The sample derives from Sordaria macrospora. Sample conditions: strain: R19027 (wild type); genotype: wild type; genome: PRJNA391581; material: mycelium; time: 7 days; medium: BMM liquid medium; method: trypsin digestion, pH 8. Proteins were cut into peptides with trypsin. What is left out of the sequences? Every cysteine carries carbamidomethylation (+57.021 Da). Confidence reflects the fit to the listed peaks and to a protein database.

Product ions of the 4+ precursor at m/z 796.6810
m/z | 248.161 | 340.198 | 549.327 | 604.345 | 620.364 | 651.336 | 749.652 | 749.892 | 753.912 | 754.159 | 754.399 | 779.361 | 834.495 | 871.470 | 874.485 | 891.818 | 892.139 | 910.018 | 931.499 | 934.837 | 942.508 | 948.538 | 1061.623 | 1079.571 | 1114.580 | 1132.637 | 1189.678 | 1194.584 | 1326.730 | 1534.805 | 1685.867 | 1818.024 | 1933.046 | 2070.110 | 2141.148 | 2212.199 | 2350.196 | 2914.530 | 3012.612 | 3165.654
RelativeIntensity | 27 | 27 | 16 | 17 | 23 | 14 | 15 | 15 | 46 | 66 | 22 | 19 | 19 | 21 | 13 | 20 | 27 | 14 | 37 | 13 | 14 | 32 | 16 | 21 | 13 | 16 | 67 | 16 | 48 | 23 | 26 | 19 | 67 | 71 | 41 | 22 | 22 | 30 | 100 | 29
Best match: TAPNKFEALAAHDALVHAHGALNTLATSLTK
Probability: 99%
Modified residues: none | Precursor error: +3.5 ppm | Protein match: fumarate hydratase (SMACR_05224, A0A8S8ZTA8) | Position in protein: 326-356 | Protein's organism: Sordaria macrospora | Precursor neutral mass: 3182.695 Da
Interpreted peaks:
2070.11 y20
1933.05 y19
1189.68 y12
1326.73 y13
2141.15 y21
931.50 y9-17
948.54 y9
2914.53 y28
248.16 y2
340.20 int(PNK)
620.36 y6
1534.81 y15
2212.20 y22
2350.20 b23
1818.02 y18
834.50 y8
1061.62 y10
549.33 y5
1132.64 y11
1114.58 b11